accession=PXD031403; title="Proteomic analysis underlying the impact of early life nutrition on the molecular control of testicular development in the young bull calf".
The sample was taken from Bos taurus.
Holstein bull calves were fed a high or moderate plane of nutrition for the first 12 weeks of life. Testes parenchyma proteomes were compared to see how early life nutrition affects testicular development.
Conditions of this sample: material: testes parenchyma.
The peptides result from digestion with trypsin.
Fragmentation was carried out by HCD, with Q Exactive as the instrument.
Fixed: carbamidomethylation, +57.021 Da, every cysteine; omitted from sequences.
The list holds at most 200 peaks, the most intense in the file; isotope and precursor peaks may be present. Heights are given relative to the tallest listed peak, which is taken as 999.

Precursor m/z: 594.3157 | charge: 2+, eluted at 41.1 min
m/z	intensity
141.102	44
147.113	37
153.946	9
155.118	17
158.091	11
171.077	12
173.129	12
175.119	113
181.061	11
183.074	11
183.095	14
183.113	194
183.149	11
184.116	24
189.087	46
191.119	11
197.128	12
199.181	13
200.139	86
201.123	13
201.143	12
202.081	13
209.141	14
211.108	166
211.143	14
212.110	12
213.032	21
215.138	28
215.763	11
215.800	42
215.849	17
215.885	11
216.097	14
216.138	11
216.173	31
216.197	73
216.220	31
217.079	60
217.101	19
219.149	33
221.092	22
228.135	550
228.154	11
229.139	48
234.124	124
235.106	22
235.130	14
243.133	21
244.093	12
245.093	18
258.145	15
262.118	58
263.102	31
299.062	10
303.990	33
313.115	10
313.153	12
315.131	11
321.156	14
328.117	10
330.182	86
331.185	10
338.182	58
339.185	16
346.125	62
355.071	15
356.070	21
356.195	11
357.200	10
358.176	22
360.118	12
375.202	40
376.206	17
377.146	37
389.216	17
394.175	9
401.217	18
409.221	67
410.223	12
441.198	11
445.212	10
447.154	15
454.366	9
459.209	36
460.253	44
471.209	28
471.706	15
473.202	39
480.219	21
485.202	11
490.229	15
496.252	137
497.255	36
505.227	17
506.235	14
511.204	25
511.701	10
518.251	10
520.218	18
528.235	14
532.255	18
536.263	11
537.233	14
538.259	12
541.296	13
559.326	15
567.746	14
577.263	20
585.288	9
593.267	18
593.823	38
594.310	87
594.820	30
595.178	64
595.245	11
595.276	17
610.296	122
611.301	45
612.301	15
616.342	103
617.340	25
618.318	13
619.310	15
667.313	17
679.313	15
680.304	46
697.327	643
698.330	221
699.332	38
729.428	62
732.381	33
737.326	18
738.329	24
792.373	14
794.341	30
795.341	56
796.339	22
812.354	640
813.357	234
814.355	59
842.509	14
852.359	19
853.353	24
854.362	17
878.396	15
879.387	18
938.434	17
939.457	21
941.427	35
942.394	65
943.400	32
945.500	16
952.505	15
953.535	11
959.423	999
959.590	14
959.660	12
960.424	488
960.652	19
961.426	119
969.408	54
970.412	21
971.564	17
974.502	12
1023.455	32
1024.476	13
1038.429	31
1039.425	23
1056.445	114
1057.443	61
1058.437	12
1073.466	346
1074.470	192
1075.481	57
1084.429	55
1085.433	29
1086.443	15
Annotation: 147.113 [y1], 389.216 [y3], 460.253 [y4], 559.326 [y5], 616.342 [y6], 729.428 [y7], 842.509 [y8], 971.564 [y9], 217.079 [b2], 346.125 [b3], 459.209 [b4], 258.145 [y2-NH3], 953.535 [y9-H2O], 328.117 [b3-H2O], 441.198 [b4-H2O], 189.087 [a2], 617.340 [y6 isotope]
Possible peptides:
  SEELIGVANQK 0.90
Molecular formula: C50H86N14O19
Bonds covered: 8 of 10
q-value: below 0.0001
Organism: Bos taurus
Observed mass: 1186.617 Da
Order taken from the database: S1-E2, N9-Q10